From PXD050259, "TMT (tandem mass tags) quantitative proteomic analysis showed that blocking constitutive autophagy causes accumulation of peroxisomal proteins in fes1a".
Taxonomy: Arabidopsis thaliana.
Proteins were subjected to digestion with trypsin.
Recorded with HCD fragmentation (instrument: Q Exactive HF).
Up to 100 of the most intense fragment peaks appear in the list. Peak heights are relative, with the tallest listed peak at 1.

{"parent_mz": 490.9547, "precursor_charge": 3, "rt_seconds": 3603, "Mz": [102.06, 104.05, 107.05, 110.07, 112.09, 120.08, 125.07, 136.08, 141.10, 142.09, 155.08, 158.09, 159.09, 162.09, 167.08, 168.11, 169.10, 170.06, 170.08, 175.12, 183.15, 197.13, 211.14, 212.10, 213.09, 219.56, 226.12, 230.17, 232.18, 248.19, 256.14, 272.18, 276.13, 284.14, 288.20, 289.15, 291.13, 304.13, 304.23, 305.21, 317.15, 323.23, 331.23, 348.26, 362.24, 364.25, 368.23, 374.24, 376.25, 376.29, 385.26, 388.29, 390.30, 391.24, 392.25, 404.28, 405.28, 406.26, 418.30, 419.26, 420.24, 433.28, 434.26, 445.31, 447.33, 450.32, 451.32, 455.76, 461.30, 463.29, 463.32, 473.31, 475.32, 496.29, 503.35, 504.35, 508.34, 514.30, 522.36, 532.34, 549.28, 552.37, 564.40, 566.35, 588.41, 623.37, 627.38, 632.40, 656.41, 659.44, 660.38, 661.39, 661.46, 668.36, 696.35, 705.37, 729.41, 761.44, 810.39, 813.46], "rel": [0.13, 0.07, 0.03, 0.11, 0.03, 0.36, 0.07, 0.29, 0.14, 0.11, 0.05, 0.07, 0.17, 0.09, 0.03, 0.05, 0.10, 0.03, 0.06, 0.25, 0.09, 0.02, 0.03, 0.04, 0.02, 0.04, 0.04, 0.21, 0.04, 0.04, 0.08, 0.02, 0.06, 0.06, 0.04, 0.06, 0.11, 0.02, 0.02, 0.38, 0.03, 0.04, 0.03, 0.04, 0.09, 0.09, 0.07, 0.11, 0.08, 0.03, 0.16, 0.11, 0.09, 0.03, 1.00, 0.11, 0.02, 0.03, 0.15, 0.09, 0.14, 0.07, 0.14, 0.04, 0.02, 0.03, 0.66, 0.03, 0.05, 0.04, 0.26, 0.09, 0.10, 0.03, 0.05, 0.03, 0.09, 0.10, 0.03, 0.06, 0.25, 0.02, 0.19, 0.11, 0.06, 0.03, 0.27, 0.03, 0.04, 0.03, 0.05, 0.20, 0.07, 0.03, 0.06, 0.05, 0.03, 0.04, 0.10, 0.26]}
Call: [+304.2071]-EDFNPLK[+304.2071]
Est. probability: 0.98
PTMs: a TMTpro tag on the N-terminus and a TMTpro tag on K7
Formula: C55[13C]14H109N11[15N]4O19
Mass error: +3.2 ppm
Intensity explained: 24%
Bond coverage: 6 of 6
Annotation: 451.32 = y1; 564.40 = y2; 661.46 = y3; 331.23 = y3++; 434.26 = b1; 549.28 = b2; 696.35 = b3; 810.39 = b4; 406.26 = a1; 668.36 = a3; 102.06 = immonium E; 120.08 = immonium F; 305.21 = cleaved tag